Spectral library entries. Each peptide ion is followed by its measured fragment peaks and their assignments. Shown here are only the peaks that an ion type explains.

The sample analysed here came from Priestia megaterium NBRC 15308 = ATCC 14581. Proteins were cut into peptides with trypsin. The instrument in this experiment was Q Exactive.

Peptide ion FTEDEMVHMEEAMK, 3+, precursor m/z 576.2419
    120.08 (999) immonium F
    129.10 (169) y1-H2O
    130.09 (121) y1-NH3
    147.11 (195) y1
    217.08 (27) int ED-CO
    221.13 (217) a2
    227.07 (67) int ED-H2O
    231.11 (54) b2-H2O
    237.13 (36) int VH
    245.08 (134) int ED
    249.12 (41) b2
    261.09 (80) int EM
    269.11 (82) int HM
    278.15 (73) y2
    328.11 (19) int TED-H2O
    330.13 (27) int EEA
    346.12 (16) int TED
    349.19 (55) y3
    356.11 (103) int EDE-H2O
    368.17 (30) int MVH
    374.12 (46) int EDE
    376.12 (45) int DEM
    380.14 (29) int HME-H2O
    398.15 (20) int HME
    460.22 (16) y4-H2O
    461.17 (26) int MEEA
    478.23 (58) y4
    497.22 (23) int EMVH
    527.19 (47) int HMEE
    589.27 (20) y5-H2O
    607.27 (49) y5
    738.31 (155) y6
    875.37 (300) y7
    974.44 (29) y8
Match probability: 99%